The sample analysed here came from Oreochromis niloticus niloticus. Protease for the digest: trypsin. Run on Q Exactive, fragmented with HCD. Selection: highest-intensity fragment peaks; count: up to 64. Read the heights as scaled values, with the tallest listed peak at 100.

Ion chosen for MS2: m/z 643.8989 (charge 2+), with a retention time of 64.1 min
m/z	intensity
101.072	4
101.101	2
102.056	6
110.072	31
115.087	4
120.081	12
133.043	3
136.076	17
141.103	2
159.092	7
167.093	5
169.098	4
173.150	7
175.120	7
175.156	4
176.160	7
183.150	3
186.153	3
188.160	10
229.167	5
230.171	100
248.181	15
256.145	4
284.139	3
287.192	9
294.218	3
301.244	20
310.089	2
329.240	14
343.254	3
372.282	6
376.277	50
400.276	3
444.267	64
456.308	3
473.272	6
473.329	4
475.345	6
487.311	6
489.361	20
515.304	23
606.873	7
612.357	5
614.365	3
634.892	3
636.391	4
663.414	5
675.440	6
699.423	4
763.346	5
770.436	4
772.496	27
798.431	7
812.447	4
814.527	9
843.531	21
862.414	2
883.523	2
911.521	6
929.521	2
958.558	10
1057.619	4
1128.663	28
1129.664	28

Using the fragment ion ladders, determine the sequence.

The neutral mass of the precursor (m/z 643.8989, 2+) is 1285.783 Da.

y ions read from the C-terminal end; the starting point is water plus a proton (19.018):
y1 376.277: +357.259 = K(+229.16)
y2 489.361: +113.084 = L/I
y3 675.440: +186.079 = W
y4 772.496: +97.056 = P
y5 843.531: +71.035 = A
y6 958.558: +115.027 = D
MH+ exceeds the last y ion by 328.23, corresponding to V with the terminal +229.16

From a start of one proton (1.007), the b ions read from the N-terminal end:
b1 329.240: +328.233 = V with the terminal +229.16
b2 444.267: +115.027 = D
b3 515.304: +71.037 = A
b4 612.357: +97.053 = P
b5 798.431: +186.074 = W
b6 911.521: +113.090 = L/I
The last b ion falls 357.26 short of MH+ minus water, which corresponds to K(+229.16)

[+229.1629]-VDAPWLK[+229.1629] is the matched peptide, and its calculated mass is 1285.780 Da. The ladders do not distinguish L from I.

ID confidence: confident
Peak labels:
141.10,int(AP-CO)
159.09,imm(W)
169.10,int(AP)
230.17,intact tag
256.15,int(PW-CO)
284.14,int(PW)
301.24,a(1)
329.24,b(1)
376.28,y(1)
444.27,b(2)
487.31,a(3)
489.36,y(2)
515.30,b(3)
612.36,b(4)
634.89,p-H2O 2+
675.44,y(3)
772.50,y(4)
798.43,b(5)
843.53,y(5)
883.52,a(6)
911.52,b(6)
958.56,y(6)